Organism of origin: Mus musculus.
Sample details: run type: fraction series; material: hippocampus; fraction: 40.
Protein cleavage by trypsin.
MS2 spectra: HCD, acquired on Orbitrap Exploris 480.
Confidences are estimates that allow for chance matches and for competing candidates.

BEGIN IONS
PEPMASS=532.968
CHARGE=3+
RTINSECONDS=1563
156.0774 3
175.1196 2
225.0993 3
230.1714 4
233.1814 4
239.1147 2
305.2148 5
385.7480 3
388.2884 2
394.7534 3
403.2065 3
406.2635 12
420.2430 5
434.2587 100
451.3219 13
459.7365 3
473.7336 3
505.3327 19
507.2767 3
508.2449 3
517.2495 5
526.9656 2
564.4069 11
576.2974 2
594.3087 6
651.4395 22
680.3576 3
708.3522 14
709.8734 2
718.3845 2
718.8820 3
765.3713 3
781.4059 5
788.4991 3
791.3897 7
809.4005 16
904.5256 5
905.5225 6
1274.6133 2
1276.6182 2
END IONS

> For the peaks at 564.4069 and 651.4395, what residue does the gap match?
Spacing 87.0326 -> serine (S), residue mass 87.0320.

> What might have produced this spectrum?
[+304.2071]-DSSNTHSLK[+304.2071]
Probability: 99%

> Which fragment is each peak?
305.2148 whole tag
385.7480 y4-H2O++
394.7534 y4++
420.2430 b1
451.3219 y1
473.7336 b6++
507.2767 b2
508.2449 b7-H2O++
517.2495 b7++
526.9656 p-H2O+++
564.4069 y2
576.2974 b3-H2O
594.3087 b3
651.4395 y3
680.3576 a4
708.3522 b4
781.4059 a5
788.4991 y4
791.3897 b5-H2O
809.4005 b5

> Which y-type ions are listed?
y1, y2, y3 and y4.

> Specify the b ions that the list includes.
b1, b2, b3, b4, b5, b6 and b7.

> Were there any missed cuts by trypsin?
None present.